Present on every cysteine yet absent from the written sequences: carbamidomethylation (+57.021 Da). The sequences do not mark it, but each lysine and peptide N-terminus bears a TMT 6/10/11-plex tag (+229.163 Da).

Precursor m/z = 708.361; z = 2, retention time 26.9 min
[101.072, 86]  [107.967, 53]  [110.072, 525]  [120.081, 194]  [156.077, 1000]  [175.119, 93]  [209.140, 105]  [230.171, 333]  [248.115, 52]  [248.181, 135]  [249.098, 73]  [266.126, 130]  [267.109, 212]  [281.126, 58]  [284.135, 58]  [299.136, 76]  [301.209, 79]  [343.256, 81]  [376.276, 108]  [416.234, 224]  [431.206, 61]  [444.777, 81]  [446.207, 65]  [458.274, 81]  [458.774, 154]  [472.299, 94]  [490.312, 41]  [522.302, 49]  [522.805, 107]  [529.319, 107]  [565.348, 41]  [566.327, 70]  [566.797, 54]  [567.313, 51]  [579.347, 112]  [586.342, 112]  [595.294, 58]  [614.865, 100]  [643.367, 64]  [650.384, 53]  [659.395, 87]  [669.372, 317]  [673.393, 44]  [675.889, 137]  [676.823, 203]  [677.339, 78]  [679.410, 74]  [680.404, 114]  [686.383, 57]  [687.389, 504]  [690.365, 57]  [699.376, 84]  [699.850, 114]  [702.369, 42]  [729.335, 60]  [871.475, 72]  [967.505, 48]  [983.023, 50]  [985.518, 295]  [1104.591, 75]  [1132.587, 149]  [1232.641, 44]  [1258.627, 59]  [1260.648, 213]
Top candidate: ADIGTPSNFQH - 99%
Monoisotopic mass: 1414.7044 Da
Cleavages seen: 9 of 10
Stretches of unproven order: P6-S7
Assigned peaks: 156.077 (y1); 110.072 (H immonium); 687.389 (b5); 230.171 (tag ion); 985.518 (b8); 416.234 (b2); 1260.648 (b10); 267.109 (y2-NH3); 120.081 (F immonium); 1132.587 (b9); 266.126 (y2-H2O); 699.850 (p-NH3^2); 586.342 (b4); 529.319 (b3); 659.395 (a5); 101.072 (Q immonium); 301.209 (b1); 299.136 (int(PSN)); 1104.591 (a9); 871.475 (b7); 446.207 (int(PSNF)); 431.206 (y3); 729.335 (y6); 281.126 (int(PSN-H2O)); 284.135 (y2); 967.505 (b8-H2O)

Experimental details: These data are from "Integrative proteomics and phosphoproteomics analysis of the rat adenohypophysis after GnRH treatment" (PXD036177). The origin of the sample is Rattus norvegicus. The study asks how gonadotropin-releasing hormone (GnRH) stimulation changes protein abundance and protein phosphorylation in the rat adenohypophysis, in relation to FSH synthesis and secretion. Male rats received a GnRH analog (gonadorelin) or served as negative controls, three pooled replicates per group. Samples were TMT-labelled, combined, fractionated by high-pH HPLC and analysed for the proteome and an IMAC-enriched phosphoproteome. The sample: material: adenohypophysis; multiplexed conditions: negative control and GnRH (gonadorelin) treated. Digestion: trypsin. MS2 spectra: HCD, acquired on Q Exactive HF.